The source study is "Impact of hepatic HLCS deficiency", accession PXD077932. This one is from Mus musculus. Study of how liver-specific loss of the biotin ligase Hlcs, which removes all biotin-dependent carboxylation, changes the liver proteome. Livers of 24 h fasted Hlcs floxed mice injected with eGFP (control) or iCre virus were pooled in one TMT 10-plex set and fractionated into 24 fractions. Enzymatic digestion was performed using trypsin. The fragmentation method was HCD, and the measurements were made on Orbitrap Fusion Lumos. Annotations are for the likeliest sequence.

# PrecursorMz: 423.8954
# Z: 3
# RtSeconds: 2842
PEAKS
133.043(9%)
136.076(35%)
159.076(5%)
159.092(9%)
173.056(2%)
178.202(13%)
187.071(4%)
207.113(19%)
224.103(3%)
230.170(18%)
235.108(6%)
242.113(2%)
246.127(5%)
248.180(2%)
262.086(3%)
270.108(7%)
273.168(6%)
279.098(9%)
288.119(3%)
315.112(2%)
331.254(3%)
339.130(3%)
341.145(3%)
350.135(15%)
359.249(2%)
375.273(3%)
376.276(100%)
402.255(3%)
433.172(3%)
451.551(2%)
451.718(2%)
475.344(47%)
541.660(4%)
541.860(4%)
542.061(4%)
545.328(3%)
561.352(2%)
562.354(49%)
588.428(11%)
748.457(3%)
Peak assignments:
m/z 376.276: y1
m/z 475.344: y2
m/z 588.428: y3
m/z 748.457: y4
m/z 235.108: b2
m/z 350.135: b3
m/z 359.249: y1-NH3
m/z 207.113: a2
m/z 159.076: internal-DA-CO
m/z 187.071: internal-DA
m/z 262.086: internal-TC[Carbamidomethyl]
m/z 270.108: internal-DAT-H2O
m/z 279.098: internal-YD
m/z 288.119: internal-DAT
m/z 133.043: imm C(cam)
m/z 136.076: imm Y
m/z 230.170: whole tag
Sequence: AYDATC[Carbamidomethyl]LVK[TMT6plex] (near certain)
Modified residues: carbamidomethylation on C6 and a TMT 6/10/11-plex tag on K9
Formula: C53[13C]4H93N12[15N]O17S
Calculated monoisotopic mass: 1268.6638 Da
Mass error: +0.5 ppm
Bond coverage: 6 of 8
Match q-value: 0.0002
Protein: S-formylglutathione hydrolase (Esd, Q9R0P3)
Stretches of unproven order: A1-Y2, A4-T5